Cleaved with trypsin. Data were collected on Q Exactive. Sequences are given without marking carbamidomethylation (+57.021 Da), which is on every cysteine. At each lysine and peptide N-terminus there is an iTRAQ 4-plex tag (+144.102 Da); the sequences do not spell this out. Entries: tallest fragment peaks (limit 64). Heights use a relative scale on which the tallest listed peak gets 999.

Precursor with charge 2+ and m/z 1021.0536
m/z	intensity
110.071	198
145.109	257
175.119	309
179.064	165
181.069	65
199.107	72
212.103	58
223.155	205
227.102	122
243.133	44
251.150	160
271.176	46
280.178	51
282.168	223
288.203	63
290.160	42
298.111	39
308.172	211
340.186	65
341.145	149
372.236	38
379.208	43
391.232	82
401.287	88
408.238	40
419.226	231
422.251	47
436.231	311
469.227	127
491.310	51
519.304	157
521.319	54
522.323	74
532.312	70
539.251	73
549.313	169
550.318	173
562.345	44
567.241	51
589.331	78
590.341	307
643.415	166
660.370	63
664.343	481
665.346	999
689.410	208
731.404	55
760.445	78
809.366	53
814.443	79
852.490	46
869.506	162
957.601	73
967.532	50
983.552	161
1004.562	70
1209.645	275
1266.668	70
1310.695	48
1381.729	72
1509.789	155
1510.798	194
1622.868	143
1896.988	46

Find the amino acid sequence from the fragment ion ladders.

At charge 2+, a precursor m/z of 1021.0536 gives a neutral mass of 2040.093 Da.

y ions read from the C-terminal end; the starting point is water plus a proton (19.018):
y1 175.119: +156.101 = R
y2 288.203: +113.084 = L/I
y3 401.287: +113.084 = L/I
y5 643.415: +242.128 = perhaps E + L/I (order unknown)
y7 869.506: +226.091 = perhaps E + P (order unknown)
y8 983.552: +114.046 = N
y10 1209.645: +226.093 = perhaps E + P (order unknown)
y11 1310.695: +101.050 = T
y12 1381.729: +71.034 = A
y ion 1509.789: +128.060 = perhaps Q, or A + G (order unknown)
y ion 1622.868: +113.079 = L/I
Last y -> MH+ (whole peptide): 418.23 = a gap consistent with H + H, after taking off the terminal +144.10

b ladder from the N-terminus, baseline proton = 1.007:
b1 282.168: +281.161 = H with the terminal +144.10
b2 419.226: +137.058 = H
b3 532.312: +113.086 = L/I
b4 589.331: +57.019 = G
b5 660.370: +71.039 = A
b6 731.404: +71.034 = A

Together the steps give HHLGAAT<226.093>N<226.091><242.128>LLR, with each open stretch written as its mass. L stands for leucine or isoleucine, which have the same mass.

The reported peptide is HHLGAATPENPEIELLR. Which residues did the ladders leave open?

Gap 226.093 -> PE (226.095)
Gap 226.091 -> PE (226.095)
Gap 242.128 -> IE (242.127)
Its calculated mass is 2040.087 Da, and the precursor gives 2040.093.

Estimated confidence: 99%
Assignments: 175.119: y1 +R; 288.203: y2 +L; 401.287: y3 +L; 643.415: y5 +IE; 869.506: y7 +PE; 983.552: y8 +N; 1209.645: y10 +PE; 1310.695: y11 +T; 1381.729: y12 +A; 1509.789: y14 +GA; 1622.868: y15 +L; 282.168: b1 +H; 419.226: b2 +H; 532.312: b3 +L; 589.331: b4 +G; 660.370: b5 +A; 731.404: b6 +A; 271.176: y2-NH3; 852.490: y7-NH3; 814.443: b7-H2O; 391.232: a2; 308.172: int. HLG; 340.186: int. PEI; 341.145: int. PEN; 379.208: int. HLGA; 469.227: int. PEIE; 567.241: int. PENPE; 110.071: H immonium; 145.109: intact tag; 1510.798: y14 isotope